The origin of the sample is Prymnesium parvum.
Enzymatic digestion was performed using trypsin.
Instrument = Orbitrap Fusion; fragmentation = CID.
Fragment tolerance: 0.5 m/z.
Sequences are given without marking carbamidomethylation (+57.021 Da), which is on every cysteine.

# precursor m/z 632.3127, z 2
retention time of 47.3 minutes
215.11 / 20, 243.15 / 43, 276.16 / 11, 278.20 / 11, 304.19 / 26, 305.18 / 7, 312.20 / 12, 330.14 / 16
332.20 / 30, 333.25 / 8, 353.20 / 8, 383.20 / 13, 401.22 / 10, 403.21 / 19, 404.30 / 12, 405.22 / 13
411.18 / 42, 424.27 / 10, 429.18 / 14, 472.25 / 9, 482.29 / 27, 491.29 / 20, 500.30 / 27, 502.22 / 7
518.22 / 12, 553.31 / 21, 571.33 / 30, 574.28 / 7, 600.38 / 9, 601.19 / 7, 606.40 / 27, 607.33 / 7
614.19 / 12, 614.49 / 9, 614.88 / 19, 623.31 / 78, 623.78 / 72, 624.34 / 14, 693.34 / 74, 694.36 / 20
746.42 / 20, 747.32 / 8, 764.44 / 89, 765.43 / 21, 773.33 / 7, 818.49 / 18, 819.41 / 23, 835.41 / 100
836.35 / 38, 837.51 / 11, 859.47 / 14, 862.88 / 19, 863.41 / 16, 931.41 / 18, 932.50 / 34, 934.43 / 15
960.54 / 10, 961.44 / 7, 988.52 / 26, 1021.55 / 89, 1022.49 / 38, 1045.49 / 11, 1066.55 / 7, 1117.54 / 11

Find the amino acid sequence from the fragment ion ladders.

Taking the precursor at m/z 632.3127 with its charge of 2+, we get a neutral mass of 1262.611 Da.

The y ladder begins at 19.018 (water plus a proton) and is read from the C-terminus:
y2 278.20: +259.18 = a gap that may be C(+57.02) + V, or K/Q + M (this step gives no order)
y? 491.29: +213.09 = a gap that may be G + R, or N + V (this step gives no order)
y? 606.40: +115.11 = D
y? 693.34: +86.94 = S
y? 764.44: +71.10 = A
y? 835.41: +70.97 = A
y? 934.43: +99.02 = V
y? 1021.55: +87.12 = S
End of the y ladder to MH+: 242.07 = a gap that may be E + L/I, or K/Q + N (this step gives no order)

b fragments, read from the N-terminus, starting with one proton (1.007):
b2 243.15: +242.14 = a gap that may be E + L/I, or K/Q + N (this step gives no order)
b3 330.14: +86.99 = S
b4 429.18: +99.04 = V
b5 500.30: +71.12 = A
b6 571.33: +71.03 = A
b8 773.33: +202.00 = a gap that may be A + M, or D + S, or T + T (this step gives no order)
b? 1117.54: +344.21 = an unresolved gap
From the final b ion to the whole peptide (MH+ minus water): 128.07 = K/Q

The complement of y 278.20 lies 131.11 from b 1117.54: M

Putting the steps together: [gap 242.14]SVAASD[gap 213.09]M(K/Q). This is not a full sequence.

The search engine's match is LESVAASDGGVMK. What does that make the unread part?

LE accounts for the 242.14 gap (calc. 242.127).
GGV accounts for the 213.09 gap (calc. 213.111).
Total: 1262.618 Da calculated, 1262.611 Da from the precursor.

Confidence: 99%
Labelled peaks: 215.11 a2 | 243.15 b2 | 278.20 y2 | 312.20 b3-H2O | 330.14 b3 | 401.22 a4 | 411.18 b4-H2O | 429.18 b4 | 472.25 a5 | 482.29 b5-H2O | 491.29 y5 | 500.30 b5 | 502.22 y11-H2O++ | 553.31 b6-H2O | 571.33 b6 | 606.40 y6 | 607.33 y6 13C | 623.31 prec-H2O++ | 693.34 y7 | 694.36 y7 13C | 746.42 y8-H2O | 764.44 y8 | 765.43 y8 13C | 773.33 b8 | 835.41 y9 | 836.35 y9 13C | 859.47 a10 | 934.43 y10 | 1021.55 y11 | 1022.49 y11 13C | 1117.54 b12